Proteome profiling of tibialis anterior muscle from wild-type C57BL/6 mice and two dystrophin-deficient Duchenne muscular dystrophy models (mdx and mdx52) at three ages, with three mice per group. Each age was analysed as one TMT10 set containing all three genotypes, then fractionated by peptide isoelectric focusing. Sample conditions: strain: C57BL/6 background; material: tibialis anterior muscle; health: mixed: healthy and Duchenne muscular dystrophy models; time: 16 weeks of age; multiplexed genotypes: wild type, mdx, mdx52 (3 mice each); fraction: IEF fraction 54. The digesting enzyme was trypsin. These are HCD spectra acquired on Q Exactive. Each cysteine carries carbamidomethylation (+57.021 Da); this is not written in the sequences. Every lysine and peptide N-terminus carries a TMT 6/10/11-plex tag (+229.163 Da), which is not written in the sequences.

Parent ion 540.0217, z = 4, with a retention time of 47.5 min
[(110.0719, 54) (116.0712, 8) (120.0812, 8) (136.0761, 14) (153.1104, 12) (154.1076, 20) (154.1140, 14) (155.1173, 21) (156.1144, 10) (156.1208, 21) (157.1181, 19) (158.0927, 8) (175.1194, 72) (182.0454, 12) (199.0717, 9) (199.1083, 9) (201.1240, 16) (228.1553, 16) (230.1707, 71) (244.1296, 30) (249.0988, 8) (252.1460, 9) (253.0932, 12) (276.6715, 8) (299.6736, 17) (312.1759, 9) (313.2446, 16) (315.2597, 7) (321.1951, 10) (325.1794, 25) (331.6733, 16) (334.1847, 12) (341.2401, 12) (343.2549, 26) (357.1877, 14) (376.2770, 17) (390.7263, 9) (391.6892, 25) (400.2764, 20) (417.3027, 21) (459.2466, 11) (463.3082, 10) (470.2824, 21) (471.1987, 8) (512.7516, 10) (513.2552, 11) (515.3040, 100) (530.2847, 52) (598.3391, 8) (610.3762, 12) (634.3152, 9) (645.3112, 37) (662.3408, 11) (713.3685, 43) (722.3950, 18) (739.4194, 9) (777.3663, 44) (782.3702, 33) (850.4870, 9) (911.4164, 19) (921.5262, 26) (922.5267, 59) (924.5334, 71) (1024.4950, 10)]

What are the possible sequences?
LGDM(+15.99)DLSGVLEHDAFHR
Assignment confidence: firm, 99%

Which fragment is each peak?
{"y_1": 175.1194, "y_2": 312.1759, "y_3": 459.2466, "y_4": 530.2847, "y_5": 645.3112, "y_6": 782.3702, "y_6++": 391.6892, "y_7": 911.4164, "y_8": 1024.4950, "y_8++": 512.7516, "y_11++": 634.3152, "b_1": 343.2549, "b_2": 400.2764, "b_3": 515.3040, "b_4": 662.3408, "b_5": 777.3663, "y_1-NH3": 158.0927, "y_4-NH3": 513.2552, "b_4-CH4SO": 598.3391, "b_5-CH4SO": 713.3685, "a_1": 315.2597, "internal-LS": 201.1240, "internal-SGV": 244.1296, "internal-HD": 253.0932, "internal-HDAF": 471.1987, "immonium H": 110.0719, "immonium F": 120.0812, "whole tag": 230.1707}

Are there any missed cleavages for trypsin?
Missed cleavages: none.

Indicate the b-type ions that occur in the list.
b1, b2, b3, b4 and b5.

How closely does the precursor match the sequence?
The deviation from the calculated m/z of 540.0204 is +2.5 ppm.